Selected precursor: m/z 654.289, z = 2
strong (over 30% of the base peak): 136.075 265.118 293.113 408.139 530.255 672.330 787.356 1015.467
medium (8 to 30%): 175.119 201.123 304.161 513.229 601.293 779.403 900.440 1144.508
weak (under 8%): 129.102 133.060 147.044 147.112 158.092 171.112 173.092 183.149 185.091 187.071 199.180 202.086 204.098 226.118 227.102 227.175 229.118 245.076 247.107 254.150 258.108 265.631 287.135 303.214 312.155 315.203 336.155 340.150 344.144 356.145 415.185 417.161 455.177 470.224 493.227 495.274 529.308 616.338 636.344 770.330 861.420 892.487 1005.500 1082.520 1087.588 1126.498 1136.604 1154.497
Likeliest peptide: YEDIDAAPEER [0.99]
Modified residues: none | Monoisotopic mass: 1306.5677 Da | Cleavages seen: 9 of 10 | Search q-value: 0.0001 | Precursor neutral mass: 1306.563 Da | Order taken from the database: P8-E9
Interpreted peaks: imm(Y) = 136.08 | y7 = 787.36 | a2 = 265.12 | y9 = 1015.47 | y6 = 672.33 | b3 = 408.14 | y4 = 530.26 | b2 = 293.11 | y8 = 900.44 | y5 = 601.29 | y2 = 304.16 | y4-NH3 = 513.23 | y1 = 175.12 | DI-CO internal = 201.12 | y10 = 1144.51 | ED internal = 245.08 | DI internal = 229.12 | y10-H2O = 1126.50 | y7-NH3 = 770.33 | DA internal = 187.07 | DAA internal = 258.11 | PE internal = 227.10 | PEE internal = 356.15 | DID internal = 344.14 | y2-NH3 = 287.14 | y1-NH3 = 158.09 | DIDA internal = 415.19

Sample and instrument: The sample was sourced from Marchantia polymorpha. Protease for the digest: trypsin. Measured on Orbitrap Exploris 480 (HCD).